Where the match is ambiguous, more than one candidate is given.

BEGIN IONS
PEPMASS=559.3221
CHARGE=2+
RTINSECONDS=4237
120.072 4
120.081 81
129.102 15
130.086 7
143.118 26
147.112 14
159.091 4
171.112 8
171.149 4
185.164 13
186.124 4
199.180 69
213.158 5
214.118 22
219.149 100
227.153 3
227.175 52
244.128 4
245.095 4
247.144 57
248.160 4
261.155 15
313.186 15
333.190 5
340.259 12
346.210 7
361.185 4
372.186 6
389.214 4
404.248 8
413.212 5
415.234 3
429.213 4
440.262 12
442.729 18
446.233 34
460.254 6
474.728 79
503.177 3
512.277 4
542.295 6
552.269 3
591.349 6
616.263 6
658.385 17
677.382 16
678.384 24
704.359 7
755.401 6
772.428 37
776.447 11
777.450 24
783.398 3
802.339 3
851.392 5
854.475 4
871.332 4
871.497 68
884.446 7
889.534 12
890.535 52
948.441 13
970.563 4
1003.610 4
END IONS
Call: FVVNVLGQNK
Confidence: secure, 99%
Error: +0.5 ppm
Backbone bonds with an ion: 8 of 9
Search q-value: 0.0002
Residues whose order the peaks leave open: V5-L6
Fragment assignments: 120.081 [Imm-F]; 129.102 [y1-H2O]; 130.086 [y1-NH3]; 143.118 [int. LG-CO]; 147.112 [y1]; 171.112 [int. LG]; 185.164 [int. VL-CO]; 186.124 [int. VN-CO]; 213.158 [int. VL]; 214.118 [int. VN]; 219.149 [a2]; 244.128 [y2-NH3]; 247.144 [b2]; 261.155 [y2]; 313.186 [int. VVN]; 346.210 [b3]; 372.186 [y3-NH3]; 389.214 [y3]; 413.212 [int. LGQN]; 429.213 [y4-NH3]; 446.233 [y4]; 460.254 [b4]; 542.295 [b5-NH3]; 658.385 [y6]; 755.401 [y7-NH3]; 772.428 [y7]; 854.475 [y8-NH3]; 871.497 [y8]; 970.563 [y9]
Further peaks fit a co-eluting peptide: IILVSSVGVTK [z=2] - 227.175 [b2]; 248.160 [y2]; 340.259 [b3]; 404.248 [y4]; 677.382 [y7]; 776.447 [y8]; 889.534 [y9]

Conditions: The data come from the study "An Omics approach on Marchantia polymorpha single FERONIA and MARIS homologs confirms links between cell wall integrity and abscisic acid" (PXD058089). The sample was sourced from Marchantia polymorpha. Sample details: run type: fraction series; material: thallus with rhizoids; pooled conditions: Tak-1, Tak-2, Mpfer-1, Mpmri-1; extract: strong cation exchange fractionation; fraction: SCX fraction 6. Protease for the digest: trypsin. Fragmentation was carried out by HCD, with Q Exactive Plus as the instrument.